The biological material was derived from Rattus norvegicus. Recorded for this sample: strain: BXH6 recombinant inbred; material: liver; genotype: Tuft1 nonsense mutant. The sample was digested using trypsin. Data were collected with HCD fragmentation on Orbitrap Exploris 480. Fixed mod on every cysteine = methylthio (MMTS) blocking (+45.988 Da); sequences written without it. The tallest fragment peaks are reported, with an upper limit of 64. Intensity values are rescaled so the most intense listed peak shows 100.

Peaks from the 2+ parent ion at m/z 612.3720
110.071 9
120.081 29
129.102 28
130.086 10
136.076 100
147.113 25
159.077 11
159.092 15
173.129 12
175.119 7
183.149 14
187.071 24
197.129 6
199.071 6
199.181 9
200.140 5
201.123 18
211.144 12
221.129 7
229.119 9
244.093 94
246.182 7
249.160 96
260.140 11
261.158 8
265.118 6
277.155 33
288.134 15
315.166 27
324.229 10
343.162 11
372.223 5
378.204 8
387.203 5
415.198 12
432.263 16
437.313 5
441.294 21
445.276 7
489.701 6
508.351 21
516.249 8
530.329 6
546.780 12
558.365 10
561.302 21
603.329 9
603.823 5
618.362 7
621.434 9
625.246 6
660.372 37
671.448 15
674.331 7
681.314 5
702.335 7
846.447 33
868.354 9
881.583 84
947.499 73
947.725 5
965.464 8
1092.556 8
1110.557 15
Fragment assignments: {"147.113": "y1 +K", "261.158": "y2 +N", "445.276": "y4 +AI", "558.365": "y5 +L", "671.448": "y6 +I", "881.583": "y8 +PI", "441.294": "y8++", "187.071": "b2 +DA", "244.093": "b3 +G", "343.162": "b4 +V", "129.102": "y1-H2O", "130.086": "y1-NH3", "159.077": "a2", "315.166": "a4", "324.229": "int(PII)", "437.313": "int(PIIL)", "508.351": "int(PIILA)", "621.434": "int(PIILAI)"}
Sequence: DAGVPIILAINK
Confidence: very high
Mods: none
Intensity explained: 36%
Bond coverage: 8 of 11
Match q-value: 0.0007
Neutral mass: 1222.729 Da
Residues whose order the peaks leave open: D1-A2, P5-I6, A9-I10
Looks chimeric with: LYTWVEWVK (2+), giving y2 246.182, b2 277.155, b3 378.204, y3 432.263, y4 561.302, y5 660.372, y6 846.447, y7 947.499, y8 1110.557